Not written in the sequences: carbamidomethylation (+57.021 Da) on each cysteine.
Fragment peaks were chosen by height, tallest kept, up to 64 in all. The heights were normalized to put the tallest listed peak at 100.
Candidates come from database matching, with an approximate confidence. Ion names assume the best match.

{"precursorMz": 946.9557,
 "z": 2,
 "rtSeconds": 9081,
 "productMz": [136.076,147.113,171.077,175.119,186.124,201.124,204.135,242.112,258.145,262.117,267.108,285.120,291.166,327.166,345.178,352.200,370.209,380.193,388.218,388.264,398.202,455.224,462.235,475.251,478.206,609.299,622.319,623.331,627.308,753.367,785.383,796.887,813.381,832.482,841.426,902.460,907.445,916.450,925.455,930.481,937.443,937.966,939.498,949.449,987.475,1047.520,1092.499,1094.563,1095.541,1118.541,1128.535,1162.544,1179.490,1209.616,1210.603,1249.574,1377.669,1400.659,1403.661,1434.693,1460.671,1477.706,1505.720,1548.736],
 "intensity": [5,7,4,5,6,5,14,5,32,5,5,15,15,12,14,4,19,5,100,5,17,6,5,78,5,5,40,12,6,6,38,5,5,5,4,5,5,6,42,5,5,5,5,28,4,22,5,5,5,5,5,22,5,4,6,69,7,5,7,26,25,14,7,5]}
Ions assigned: 136.076 [immonium Y]; 147.113 [y1]; 186.124 [y2-H2O]; 201.124 [LS internal]; 204.135 [y2]; 242.112 [PSG internal]; 258.145 [b3]; 291.166 [y3]; 327.166 [b4-H2O]; 345.178 [b4]; 370.209 [y4-H2O]; 388.218 [y4]; 398.202 [b5-H2O]; 455.224 [b6-H2O]; 475.251 [y5]; 622.319 [y6]; 627.308 [b7-NH3]; 785.383 [y7]; 1047.520 [y9]; 1162.544 [y10]; 1249.574 [y11]; 1400.659 [b13-H2O]; 1403.661 [y12-NH3]; 1460.671 [y13-NH3]; 1477.706 [y13]; 1548.736 [y14]
Putative peptide: SGLSAGK[+43.0058]SDVYYFSPSGK
Estimated probability: 0.98
Formula: C84H125N21O29; Precursor mass error: +0.9 ppm; Explained intensity: 67%; Bonds covered: 13 of 17; Precursor neutral mass: 1891.897 Da

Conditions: Sampled organism(s): Homo sapiens. Experimental condition: strain: LoVo. Protease for the digest: trypsin. The fragments were produced by HCD.